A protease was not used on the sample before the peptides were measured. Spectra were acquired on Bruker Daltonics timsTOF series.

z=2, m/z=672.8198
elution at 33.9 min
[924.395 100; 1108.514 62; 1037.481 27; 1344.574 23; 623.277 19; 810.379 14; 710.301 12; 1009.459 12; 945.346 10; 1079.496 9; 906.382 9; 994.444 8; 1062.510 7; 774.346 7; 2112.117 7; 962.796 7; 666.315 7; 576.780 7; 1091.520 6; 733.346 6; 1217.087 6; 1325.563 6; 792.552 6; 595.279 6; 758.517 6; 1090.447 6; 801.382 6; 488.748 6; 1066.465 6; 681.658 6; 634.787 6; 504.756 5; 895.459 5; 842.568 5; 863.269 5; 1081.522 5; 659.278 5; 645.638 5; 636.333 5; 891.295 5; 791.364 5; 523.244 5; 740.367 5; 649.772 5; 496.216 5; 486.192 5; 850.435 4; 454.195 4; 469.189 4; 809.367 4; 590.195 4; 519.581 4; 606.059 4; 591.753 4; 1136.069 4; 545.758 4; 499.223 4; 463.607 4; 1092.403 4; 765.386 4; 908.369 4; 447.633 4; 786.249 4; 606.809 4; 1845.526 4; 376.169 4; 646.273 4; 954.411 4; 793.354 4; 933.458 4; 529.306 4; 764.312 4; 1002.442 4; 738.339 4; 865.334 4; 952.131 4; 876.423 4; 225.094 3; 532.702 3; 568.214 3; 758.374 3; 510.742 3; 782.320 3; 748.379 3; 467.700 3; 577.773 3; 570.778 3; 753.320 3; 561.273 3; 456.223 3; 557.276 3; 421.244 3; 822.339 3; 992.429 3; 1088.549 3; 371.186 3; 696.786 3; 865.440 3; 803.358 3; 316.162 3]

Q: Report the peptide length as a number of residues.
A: It contains 12 residues.

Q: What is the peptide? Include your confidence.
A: EEHVQSVDIAAF
Chance of being right: 0.99
Other possibilities: -

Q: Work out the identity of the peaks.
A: 421.244: y4, 850.435: y8, 623.277: b5, 710.301: b6, 809.367: b7, 924.395: b8, 1037.481: b9, 1108.514: b10, 791.364: b7-H2O, 906.382: b8-H2O, 454.195: b8-NH3^2+, 510.742: b9-NH3^2+, 545.758: b10-H2O^2+, 595.279: a5, 371.186: internal DIAA

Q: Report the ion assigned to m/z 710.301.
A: The peak at m/z 710.301 belongs to b6, i.e. the first 6 residues (EEHVQS), charge 1+.

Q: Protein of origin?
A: Elongation factor 1-delta (EEF1D, P29692), residues 267 to 278.

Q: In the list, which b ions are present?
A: b5, b6, b7, b8, b9 and b10.